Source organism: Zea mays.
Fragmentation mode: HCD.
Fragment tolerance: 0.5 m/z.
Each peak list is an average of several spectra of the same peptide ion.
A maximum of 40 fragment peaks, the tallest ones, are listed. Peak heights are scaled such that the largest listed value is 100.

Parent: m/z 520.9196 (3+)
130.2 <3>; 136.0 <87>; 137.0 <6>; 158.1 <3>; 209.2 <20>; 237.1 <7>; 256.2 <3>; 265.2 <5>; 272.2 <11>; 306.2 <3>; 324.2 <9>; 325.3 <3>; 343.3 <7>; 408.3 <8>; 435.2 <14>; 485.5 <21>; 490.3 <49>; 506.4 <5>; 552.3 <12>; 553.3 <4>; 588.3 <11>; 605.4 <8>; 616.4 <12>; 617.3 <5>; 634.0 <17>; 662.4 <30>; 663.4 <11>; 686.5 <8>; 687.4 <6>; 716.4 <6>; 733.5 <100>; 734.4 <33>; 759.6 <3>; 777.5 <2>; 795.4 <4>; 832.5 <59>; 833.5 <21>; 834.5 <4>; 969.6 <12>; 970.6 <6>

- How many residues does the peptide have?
  It contains 14 residues.

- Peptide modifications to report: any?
  No, none to report.

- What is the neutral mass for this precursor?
  1559.737 Da, the result of (m/z minus 1.00728) times 3.

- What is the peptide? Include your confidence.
  1. LYEDAHVAGDFAPR [0.99]

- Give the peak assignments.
  136.0 [imm Y]; 158.1 [y_1-NH3]; 272.2 [y_2]; 324.2 [y_9^3]; 343.3 [y_3]; 485.5 [y_9^2]; 490.3 [y_4]; 588.3 [y_5-NH3]; 605.4 [y_5]; 634.0 [y_12-H2O^2]; 662.4 [y_6]; 663.4 [y_6 isotope]; 733.5 [y_7]; 734.4 [y_7 isotope]; 832.5 [y_8]; 833.5 [y_8 isotope]; 969.6 [y_9]; 970.6 [y_9 isotope]